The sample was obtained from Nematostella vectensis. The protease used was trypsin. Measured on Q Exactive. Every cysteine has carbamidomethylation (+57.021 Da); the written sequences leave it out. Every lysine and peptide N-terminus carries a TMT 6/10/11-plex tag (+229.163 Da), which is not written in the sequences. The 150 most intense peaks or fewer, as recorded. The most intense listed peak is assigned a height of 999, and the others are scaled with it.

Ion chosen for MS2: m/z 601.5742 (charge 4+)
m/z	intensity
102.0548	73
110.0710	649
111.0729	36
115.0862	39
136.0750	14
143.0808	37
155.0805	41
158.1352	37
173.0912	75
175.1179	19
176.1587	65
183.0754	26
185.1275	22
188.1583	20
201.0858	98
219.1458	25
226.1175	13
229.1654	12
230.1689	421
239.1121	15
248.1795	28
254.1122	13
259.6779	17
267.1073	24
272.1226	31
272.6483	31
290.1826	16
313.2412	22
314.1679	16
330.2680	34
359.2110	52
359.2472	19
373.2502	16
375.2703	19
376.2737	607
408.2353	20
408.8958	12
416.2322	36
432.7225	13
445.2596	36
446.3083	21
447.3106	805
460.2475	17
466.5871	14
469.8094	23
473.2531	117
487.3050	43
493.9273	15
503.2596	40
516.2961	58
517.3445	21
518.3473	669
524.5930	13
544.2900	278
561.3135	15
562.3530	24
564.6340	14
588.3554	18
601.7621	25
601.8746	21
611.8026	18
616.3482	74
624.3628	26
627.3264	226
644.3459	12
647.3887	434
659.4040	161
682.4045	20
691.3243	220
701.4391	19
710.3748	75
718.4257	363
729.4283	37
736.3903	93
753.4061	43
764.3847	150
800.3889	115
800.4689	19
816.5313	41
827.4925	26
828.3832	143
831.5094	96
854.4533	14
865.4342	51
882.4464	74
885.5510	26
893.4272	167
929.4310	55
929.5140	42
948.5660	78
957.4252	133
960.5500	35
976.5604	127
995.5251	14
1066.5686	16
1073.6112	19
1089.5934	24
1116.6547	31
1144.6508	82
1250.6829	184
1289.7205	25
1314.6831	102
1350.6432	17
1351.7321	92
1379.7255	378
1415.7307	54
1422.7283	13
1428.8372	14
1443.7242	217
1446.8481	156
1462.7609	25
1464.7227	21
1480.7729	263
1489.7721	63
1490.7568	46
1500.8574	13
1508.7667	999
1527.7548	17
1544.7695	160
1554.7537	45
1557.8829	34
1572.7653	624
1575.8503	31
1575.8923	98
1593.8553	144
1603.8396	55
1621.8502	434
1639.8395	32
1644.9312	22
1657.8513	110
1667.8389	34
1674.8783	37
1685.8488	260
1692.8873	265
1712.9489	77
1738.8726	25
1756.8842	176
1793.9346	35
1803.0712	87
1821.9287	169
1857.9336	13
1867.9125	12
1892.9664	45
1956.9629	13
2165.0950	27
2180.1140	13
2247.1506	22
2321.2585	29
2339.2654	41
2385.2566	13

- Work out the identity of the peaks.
  102.0548 -> imm E, 110.0710 -> imm H, 111.0729 -> imm H M+1, 115.0862 -> int(AA-28), 143.0808 -> int(AA), 173.0912 -> int(AE-28), 183.0754 -> int(AE-18), 185.1275 -> int(LA), 201.0858 -> int(AE), 230.1689 -> cleaved tag, 239.1121 -> int(HE-28), 254.1122 -> int(AEA-18), 259.6779 -> y3(2+), 267.1073 -> int(HE), 272.1226 -> int(AEA), 314.1679 -> int(ELA), 359.2110 -> b1, 359.2472 -> y1-17, 376.2737 -> y1, 445.2596 -> a2, 447.3106 -> y2, 473.2531 -> b2, 487.3050 -> int(EK), 516.2961 -> a3, 518.3473 -> y3, 544.2900 -> b3, 616.3482 -> int(EKE), 624.3628 -> int(HEK), 627.3264 -> b4-64, 644.3459 -> y13(3+), 647.3887 -> y4, 691.3243 -> b4, 718.4257 -> y5, 729.4283 -> int(KEEL), 753.4061 -> int(HEKE), 764.3847 -> b5-64, 800.3889 -> a5, 828.3832 -> b5, 831.5094 -> y6, 893.4272 -> b6-64, 929.4310 -> a6, 957.4252 -> b6, 960.5500 -> y7, 1089.5934 -> y8, 1250.6829 -> b7-64, 1314.6831 -> b7, 1379.7255 -> b8-64, 1415.7307 -> a8, 1428.8372 -> y9-18, 1443.7242 -> b8, 1446.8481 -> y9, 1508.7667 -> b9-64, 1544.7695 -> a9, 1554.7537 -> b9-18, 1557.8829 -> y10-18, 1572.7653 -> b9, 1575.8923 -> y10, 1621.8502 -> b10-64, 1657.8513 -> a10, 1667.8389 -> b10-18, 1685.8488 -> b10, 1692.8873 -> b11-64, 1712.9489 -> y11, 1738.8726 -> b11-18, 1756.8842 -> b11, 1821.9287 -> b12-64, 1867.9125 -> b12-18, 1892.9664 -> b13-64, 1956.9629 -> b13

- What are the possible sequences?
  - ENAM[Oxidation]HEKEELAEAAK: very strong, 99%

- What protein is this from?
  FERM domain-containing protein (NEMVEDRAFT_v1g247943, A7SXF9), residues 410 to 424.

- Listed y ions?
  y1, y2, y3, y4, y5, y6, y7, y8, y9, y10, y11 and y13.

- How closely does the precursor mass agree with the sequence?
  Taking 601.5753 as the calculated m/z, the error equals -1.8 ppm.